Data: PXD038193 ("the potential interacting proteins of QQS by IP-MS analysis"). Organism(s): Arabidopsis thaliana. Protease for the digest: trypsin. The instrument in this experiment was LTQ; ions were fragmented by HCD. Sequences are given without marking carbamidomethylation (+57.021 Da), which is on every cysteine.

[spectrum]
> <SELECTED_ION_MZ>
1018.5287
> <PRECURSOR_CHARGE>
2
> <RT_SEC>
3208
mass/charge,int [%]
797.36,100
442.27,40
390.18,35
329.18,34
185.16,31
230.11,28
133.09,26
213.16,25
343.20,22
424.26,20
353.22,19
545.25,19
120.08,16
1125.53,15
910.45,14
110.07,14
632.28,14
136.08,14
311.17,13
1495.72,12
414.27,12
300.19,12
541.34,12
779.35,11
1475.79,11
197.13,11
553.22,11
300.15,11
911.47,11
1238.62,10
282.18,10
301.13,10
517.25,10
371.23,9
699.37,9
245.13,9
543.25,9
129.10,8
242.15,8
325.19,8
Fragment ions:
imm. H: 110.07
imm. F: 120.08
imm. Y: 136.08
a2: 185.16
b2: 213.16
SAA internal: 230.11
QL internal: 242.15
PF internal: 245.13
b3-H2O: 282.18
AVE internal: 300.15
b3: 300.19
YH internal: 301.13
LNT-H2O internal: 311.17
LNT internal: 329.18
b4-H2O: 353.22
b4: 371.23
y3: 390.18
a5: 414.27
b5-H2O: 424.26
b5: 442.27
b6: 541.34
PFYH internal: 545.25
PFYHS internal: 632.28
y6-H2O: 779.35
y6: 797.36
y7: 910.45
y9: 1125.53
y10: 1238.62
y12: 1495.72
Sequences that fit:
* LVSAAVEQLNTLPFYHSF (very high)
Modifications: none
Formula: C96H142N22O27
Mass error: +0.7 ppm
Bonds covered: 10 of 17
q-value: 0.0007
Cleavage: one end was not made by the enzyme
Residues whose order the peaks leave open: L1-V2, E7-Q8, N10-T11, P13-Y15, H16-F18